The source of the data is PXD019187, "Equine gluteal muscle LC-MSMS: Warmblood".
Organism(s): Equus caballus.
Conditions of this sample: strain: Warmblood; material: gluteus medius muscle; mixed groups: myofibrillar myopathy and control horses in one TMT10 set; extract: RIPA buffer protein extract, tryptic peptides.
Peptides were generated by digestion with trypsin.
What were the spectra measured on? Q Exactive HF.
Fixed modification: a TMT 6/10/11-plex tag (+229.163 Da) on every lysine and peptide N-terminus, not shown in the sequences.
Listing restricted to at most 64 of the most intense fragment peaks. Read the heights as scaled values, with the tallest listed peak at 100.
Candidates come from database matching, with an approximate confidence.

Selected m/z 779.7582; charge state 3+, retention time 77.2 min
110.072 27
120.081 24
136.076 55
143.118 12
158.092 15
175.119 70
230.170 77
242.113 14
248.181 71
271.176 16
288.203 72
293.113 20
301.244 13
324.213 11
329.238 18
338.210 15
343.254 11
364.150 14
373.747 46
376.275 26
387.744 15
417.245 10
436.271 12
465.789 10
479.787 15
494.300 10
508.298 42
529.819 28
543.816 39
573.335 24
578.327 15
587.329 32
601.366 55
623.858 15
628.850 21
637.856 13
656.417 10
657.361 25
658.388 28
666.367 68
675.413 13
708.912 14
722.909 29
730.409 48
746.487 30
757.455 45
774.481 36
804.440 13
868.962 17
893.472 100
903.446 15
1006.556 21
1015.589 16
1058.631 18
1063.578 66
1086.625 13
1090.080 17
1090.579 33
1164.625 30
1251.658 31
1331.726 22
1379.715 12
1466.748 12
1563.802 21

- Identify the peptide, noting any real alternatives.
  1) FRAAVPSGASTGIYEALELR	99%

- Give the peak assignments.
  893.47: y7 | 230.17: cleaved tag | 288.20: y2 | 175.12: y1 | 666.37: b12 2+ | 1063.58: y9 | 136.08: imm. Y | 601.37: y5 | 730.41: y6 | 757.46: b5-NH3 | 508.30: b8 2+ | 543.82: b9 2+ | 774.48: b5 | 587.33: b10 2+ | 1251.66: y11 | 746.49: a5 | 1164.63: y10 | 722.91: b13 2+ | 658.39: b4-NH3 | 657.36: b12-H2O 2+ | 120.08: imm. F | 1331.73: b12 | 1563.80: y15 | 1006.56: y8 | 628.85: b11-H2O 2+ | 293.11: YE internal | 1058.63: a9 | 868.96: b15 2+ | 1015.59: b8 | 271.18: y2-NH3 | 387.74: b5 2+ | 578.33: b10-H2O 2+ | 479.79: b7 2+ | 158.09: y1-NH3 | 338.21: b4 2+ | 242.11: PSG internal | 364.15: YEA internal | 637.86: b11 2+ | 675.41: b4 | 1086.63: b9 | 804.44: b14 2+ | 1466.75: y14 | 1379.72: y13 | 436.27: b6 2+ | 417.25: y3

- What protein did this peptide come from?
  phosphopyruvate hydratase (ENO1, A0A3Q2IEM4), residues 154 to 173; number of other genes with the same peptide: 2.

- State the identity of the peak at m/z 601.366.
  The ion y5 gives the peak at m/z 601.366; it corresponds to the last 5 residues (ALELR), charge 1+.